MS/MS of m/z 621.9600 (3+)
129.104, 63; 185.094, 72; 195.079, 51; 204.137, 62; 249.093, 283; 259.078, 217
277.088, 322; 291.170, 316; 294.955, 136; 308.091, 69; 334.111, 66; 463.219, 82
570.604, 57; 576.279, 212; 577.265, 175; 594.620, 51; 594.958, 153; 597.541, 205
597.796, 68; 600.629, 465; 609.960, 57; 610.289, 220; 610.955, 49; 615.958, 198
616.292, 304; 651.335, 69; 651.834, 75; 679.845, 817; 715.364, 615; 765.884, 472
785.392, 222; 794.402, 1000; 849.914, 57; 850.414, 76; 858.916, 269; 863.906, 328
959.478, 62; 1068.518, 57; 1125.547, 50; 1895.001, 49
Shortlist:
  M[Oxidation]EGTAGGERPSVVNGDSGK, secure, 99%
PTMs: oxidation on M1
Calculated monoisotopic mass: 1862.8429 Da
Mass error: +8.2 ppm
Species: Homo sapiens
Peak assignments: 794.40 (y(17)²⁺); 679.85 (y(14)²⁺); 715.36 (y(15)²⁺); 765.88 (y(16)²⁺); 600.63 (precursor-CH4SO³⁺); 277.09 (b(2)); 291.17 (y(3)); 616.29 (precursor-NH3³⁺); 249.09 (a(2)); 858.92 (y(18)²⁺); 785.39 (y(17)-H2O²⁺); 259.08 (b(2)-H2O); 615.96 (precursor-H2O³⁺); 577.27 (y(6)); 463.22 (y(5)); 850.41 (y(18)-NH3²⁺); 651.83 (y(13)²⁺ isotope); 185.09 (internal-PS); 651.34 (y(13)²⁺); 334.11 (b(3)); 129.10 (y(1)-H2O); 204.14 (y(2)); 849.91 (y(18)-H2O²⁺)

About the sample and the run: Species of origin: Homo sapiens. The method of fragmentation was HCD.